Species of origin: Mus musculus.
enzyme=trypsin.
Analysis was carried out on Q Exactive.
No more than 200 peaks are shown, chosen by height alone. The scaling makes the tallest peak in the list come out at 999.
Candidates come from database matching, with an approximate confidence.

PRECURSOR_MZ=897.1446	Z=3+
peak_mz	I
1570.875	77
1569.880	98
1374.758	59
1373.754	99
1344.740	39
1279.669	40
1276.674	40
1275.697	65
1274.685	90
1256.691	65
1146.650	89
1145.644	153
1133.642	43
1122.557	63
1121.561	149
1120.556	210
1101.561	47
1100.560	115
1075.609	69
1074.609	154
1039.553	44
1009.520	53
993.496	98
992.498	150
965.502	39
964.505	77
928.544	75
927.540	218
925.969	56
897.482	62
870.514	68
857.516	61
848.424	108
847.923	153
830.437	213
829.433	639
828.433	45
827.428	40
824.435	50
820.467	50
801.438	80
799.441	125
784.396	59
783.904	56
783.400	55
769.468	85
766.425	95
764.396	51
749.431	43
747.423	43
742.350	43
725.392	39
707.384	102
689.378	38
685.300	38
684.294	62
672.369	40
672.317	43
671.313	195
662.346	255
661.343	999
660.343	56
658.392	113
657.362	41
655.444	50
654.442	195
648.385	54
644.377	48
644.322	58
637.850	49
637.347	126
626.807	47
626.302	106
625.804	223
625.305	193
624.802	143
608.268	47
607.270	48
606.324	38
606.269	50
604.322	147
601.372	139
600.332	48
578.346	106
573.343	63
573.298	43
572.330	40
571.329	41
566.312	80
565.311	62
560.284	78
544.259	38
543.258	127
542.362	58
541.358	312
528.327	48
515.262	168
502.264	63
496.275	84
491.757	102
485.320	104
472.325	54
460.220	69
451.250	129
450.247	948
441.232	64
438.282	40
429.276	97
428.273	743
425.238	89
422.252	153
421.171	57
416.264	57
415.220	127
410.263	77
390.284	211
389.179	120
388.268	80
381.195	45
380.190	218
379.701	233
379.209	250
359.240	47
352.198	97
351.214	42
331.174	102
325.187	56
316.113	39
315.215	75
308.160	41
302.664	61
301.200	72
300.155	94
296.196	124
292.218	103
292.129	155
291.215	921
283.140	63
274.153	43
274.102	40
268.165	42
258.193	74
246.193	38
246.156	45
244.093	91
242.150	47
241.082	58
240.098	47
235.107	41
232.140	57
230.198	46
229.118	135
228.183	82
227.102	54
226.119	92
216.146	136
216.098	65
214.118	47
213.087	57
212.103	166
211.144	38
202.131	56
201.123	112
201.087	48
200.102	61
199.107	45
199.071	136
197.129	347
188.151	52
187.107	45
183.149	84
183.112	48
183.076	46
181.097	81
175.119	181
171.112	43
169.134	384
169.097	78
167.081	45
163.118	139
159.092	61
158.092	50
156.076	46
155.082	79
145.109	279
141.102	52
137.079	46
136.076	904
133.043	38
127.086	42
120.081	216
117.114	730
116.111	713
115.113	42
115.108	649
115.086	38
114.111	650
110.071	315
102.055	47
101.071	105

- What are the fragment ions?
  immonium Q 101.071 | immonium E 102.055 | immonium H 110.071 | tag reporter 114.111 | tag reporter 115.108 | tag reporter 115.113 | tag reporter 116.111 | tag reporter 117.114 | immonium F 120.081 | PG-CO internal 127.086 | immonium Y 136.076 | immonium Y 13C 137.079 | AP-CO internal 141.102 | tag ion 145.109 | PG internal 155.082 | AP internal 169.097 | PV-CO internal 169.134 | EA-H2O internal 183.076 | a1+ 188.151 | PV internal 197.129 | EA internal 201.087 | VE-CO internal 201.123 | PGG internal 212.103 | b1+ 216.146 | QP internal 226.119 | VE internal 229.118 | YA internal 235.107 | GTD internal 274.102 | APGG internal 283.140 | y1+ 291.215 | YQ internal 292.129 | y1+ 13C 292.218 | PVV internal 296.196 | VEA internal 300.155 | QPV internal 325.187 | a2+ 351.214 | b2+ 379.209 | PGGPA internal 380.190 | PGGPA internal 13C 381.195 | YQP internal 389.179 | y2-H2O+ 410.263 | FGTD internal 421.171 | a3+ 422.252 | PVVE internal 425.238 | y2+ 428.273 | y2+ 13C 429.276 | b3+ 450.247 | b3+ 13C 451.250 | PAYQ internal 460.220 | PVVEA internal 496.275 | y3+ 541.358 | y3+ 13C 542.362 | PGGPAY internal 543.258 | PGGPAY internal 13C 544.259 | b5+ 604.322 | y4+ 654.442 | y4+ 13C 655.444 | b6+ 661.343 | b6+ 13C 662.346 | y5+ 769.468 | a8+ 801.438 | b8+ 829.433 | b8+ 13C 830.437 | y6+ 870.514 | y7+ 927.540 | y7+ 13C 928.544 | a9+ 964.505 | a9+ 13C 965.502 | b9+ 992.498 | b9+ 13C 993.496 | y8+ 1074.609 | y8+ 13C 1075.609 | b10+ 1120.556 | b10+ 13C 1121.561 | b10+ 13C2 1122.557 | y9+ 1145.644 | y9+ 13C 1146.650 | y10+ 1274.685 | y10+ 13C 1275.697 | y11+ 1373.754 | y11+ 13C 1374.758 | y13+ 1569.880 | y13+ 13C 1570.875

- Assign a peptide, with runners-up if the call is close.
  [iTRAQ4plex]-AYAPGGPAYQPVVEAFGTDILHK[iTRAQ4plex], 0.99

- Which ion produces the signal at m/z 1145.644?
  m/z 1145.644 represents y9+, namely the last 9 residues (AFGTDILHK), charge 1+.

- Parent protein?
  Bifunctional coenzyme A synthase (Coasy, Q9DBL7), residues 394 to 416.